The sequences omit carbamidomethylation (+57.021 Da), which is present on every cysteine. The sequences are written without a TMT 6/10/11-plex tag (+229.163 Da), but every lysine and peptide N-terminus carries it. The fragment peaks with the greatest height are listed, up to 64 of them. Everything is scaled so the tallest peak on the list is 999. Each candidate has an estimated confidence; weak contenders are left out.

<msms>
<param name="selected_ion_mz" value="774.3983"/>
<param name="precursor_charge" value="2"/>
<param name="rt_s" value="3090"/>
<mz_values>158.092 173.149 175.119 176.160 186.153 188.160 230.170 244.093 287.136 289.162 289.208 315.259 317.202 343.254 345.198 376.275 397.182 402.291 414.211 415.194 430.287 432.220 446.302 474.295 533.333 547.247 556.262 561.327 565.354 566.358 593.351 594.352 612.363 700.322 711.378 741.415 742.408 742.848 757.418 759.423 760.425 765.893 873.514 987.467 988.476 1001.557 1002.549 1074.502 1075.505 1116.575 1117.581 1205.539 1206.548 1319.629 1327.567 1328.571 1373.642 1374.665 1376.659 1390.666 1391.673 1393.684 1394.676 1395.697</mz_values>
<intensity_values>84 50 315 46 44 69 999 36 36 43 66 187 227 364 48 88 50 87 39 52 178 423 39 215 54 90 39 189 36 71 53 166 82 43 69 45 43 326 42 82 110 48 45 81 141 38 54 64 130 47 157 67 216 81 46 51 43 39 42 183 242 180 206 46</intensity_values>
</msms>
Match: LMSPTLEDQER - almost certain
Modifications: only the fixed ones | Error: -2.8 ppm | Share of listed intensity explained: 47% | Bond coverage: 7 of 10 | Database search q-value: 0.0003 | Neutral mass: 1546.782 Da | Termini: one end was not made by the enzyme
Fragment matches: 175.119 y1, 432.220 y3, 547.247 y4, 987.467 y8, 1074.502 y9, 1205.539 y10, 343.254 b1, 474.295 b2, 561.327 b3, 759.423 b5, 1001.557 b7, 1116.575 b8, 158.092 y1-NH3, 287.136 y2-NH3, 414.211 y3-H2O, 415.194 y3-NH3, 741.415 b5-H2O, 315.259 a1, 446.302 a2, 533.333 a3, 765.893 precursor-NH3^2, 556.262 int PTLED, 230.170 cleaved tag

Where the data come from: Organisms in this study: Homo sapiens and Mus musculus. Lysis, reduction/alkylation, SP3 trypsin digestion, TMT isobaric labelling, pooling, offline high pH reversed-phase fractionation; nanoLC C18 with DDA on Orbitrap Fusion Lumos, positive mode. Digestion was done with trypsin. Spectra were acquired by HCD fragmentation.